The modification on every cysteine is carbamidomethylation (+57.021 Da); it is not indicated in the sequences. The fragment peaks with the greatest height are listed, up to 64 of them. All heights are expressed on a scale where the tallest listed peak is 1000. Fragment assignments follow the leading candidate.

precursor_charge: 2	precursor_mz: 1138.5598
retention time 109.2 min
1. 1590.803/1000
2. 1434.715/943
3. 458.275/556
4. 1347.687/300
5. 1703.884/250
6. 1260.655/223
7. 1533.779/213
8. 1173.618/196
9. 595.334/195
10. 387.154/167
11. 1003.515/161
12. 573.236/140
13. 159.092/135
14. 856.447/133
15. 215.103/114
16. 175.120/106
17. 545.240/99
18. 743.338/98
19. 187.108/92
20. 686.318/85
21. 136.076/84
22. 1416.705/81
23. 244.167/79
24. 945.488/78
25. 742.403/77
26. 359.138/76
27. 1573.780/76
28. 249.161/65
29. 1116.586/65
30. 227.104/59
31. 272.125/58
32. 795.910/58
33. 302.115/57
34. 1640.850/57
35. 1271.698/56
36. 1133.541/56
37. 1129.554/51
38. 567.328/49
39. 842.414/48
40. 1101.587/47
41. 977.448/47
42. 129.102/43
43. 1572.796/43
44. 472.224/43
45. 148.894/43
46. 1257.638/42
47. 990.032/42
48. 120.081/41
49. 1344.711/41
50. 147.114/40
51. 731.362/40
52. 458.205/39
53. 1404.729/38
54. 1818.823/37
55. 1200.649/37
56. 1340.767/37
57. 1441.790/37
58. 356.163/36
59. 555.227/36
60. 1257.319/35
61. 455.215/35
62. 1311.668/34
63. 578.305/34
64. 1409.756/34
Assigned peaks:
- y15, 1590.80
- y13, 1434.72
- y4, 458.28
- y12, 1347.69
- y16, 1703.88
- y11, 1260.66
- y14, 1533.78
- y10, 1173.62
- y5, 595.33
- b4, 387.15
- y8, 1003.52
- b5, 573.24
- immonium W, 159.09
- y7, 856.45
- b2, 215.10
- y1, 175.12
- a5, 545.24
- b7, 743.34
- a2, 187.11
- b6, 686.32
- y13-18, 1416.71
- y17^2+, 945.49
- y6, 742.40
- int. GDW, 359.14
- y15-17, 1573.78
- y9, 1116.59
- b3, 272.13
- y15^2+, 795.91
- int. DW, 302.12
- prec-18^2+, 1129.55
- b8, 842.41
- y15-18, 1572.80
- int. GDWL, 472.22
- immonium F, 120.08
- int. VGDW, 458.21
- b5-18, 555.23
- y5-17, 578.31
Assignment: DVGDWLGVSSSGLFNFHPSVR
Confidence: 99%
Formula: C103H150N28O31; Monoisotopic mass: 2275.1022 Da; Error: +1.3 ppm; Intensity explained: 83%; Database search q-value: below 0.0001; Species: Toxoplasma gondii

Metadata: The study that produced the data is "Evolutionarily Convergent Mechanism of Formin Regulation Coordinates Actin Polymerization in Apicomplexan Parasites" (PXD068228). Species of origin: Toxoplasma gondii ME49. Experimental condition: strain: ME49; extract: in-gel tryptic digest. The proteins underwent trypsin digestion. Note that the instrument was Orbitrap Eclipse.